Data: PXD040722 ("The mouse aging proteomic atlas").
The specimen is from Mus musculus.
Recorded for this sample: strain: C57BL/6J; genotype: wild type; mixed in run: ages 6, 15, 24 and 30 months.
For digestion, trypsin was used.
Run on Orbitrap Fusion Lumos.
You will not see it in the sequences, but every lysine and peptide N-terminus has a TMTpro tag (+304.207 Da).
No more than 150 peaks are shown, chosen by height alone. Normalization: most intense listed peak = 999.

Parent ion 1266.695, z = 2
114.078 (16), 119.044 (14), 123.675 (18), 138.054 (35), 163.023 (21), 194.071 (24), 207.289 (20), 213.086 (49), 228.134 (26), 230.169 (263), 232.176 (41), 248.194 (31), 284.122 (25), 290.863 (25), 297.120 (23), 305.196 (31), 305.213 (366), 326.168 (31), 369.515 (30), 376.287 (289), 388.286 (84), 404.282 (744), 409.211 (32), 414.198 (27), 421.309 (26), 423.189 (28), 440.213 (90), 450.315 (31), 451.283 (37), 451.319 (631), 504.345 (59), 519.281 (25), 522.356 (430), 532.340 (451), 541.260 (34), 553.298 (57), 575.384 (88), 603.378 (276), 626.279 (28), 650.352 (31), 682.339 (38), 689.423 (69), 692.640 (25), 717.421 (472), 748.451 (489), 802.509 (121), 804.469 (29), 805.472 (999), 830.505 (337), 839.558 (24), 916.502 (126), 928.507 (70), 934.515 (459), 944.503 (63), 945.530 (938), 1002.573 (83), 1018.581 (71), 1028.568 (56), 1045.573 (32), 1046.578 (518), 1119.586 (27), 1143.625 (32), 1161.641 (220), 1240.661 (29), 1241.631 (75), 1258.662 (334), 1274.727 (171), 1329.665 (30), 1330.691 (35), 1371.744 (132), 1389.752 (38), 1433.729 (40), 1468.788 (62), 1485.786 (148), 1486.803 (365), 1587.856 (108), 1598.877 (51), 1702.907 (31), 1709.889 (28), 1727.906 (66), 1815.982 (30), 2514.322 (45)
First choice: VQANLDTPDINIEGPEAK
Match confidence: 0.99
Other possibilities: none close
Modifications: only the fixed ones | Chemical formula: C98[13C]14H184N24[15N]4O37 | Cleavages seen: 16 of 17 | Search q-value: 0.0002 | Species: Mus musculus | Measured neutral mass: 2531.375 Da | Order taken from the database: P15-E16
Peak assignments: 805.472 y5 | 945.530 b6 | 404.282 b1 | 451.319 y1 | 1046.578 b7 | 748.451 y4 | 717.421 b4 | 934.515 y6 | 532.340 b2 | 522.356 y2 | 305.213 tag ion | 1486.803 y11 | 830.505 b5 | 1258.662 b9 | 376.287 a1 | 603.378 b3 | 1161.641 y8 | 1274.727 y9 | 1485.786 b11 | 1371.744 b10 | 916.502 y6-H2O | 802.509 a5 | 1587.856 y12 | 440.213 internal-PDIN | 575.384 a3 | 1241.631 b9-NH3 | 1018.581 a7 | 928.507 b6-NH3 | 689.423 a4 | 1727.906 b13 | 1468.788 y11-H2O | 504.345 a2 | 553.298 internal-PDINI | 1028.568 b7-H2O | 1598.877 b12 | 213.086 internal-PD | 1389.752 y10 | 682.339 internal-PDINIE | 1143.625 b8 | 326.168 internal-PDI | 1709.889 b13-H2O | 414.198 internal-ANLD | 228.134 internal-NL | 284.122 internal-EGP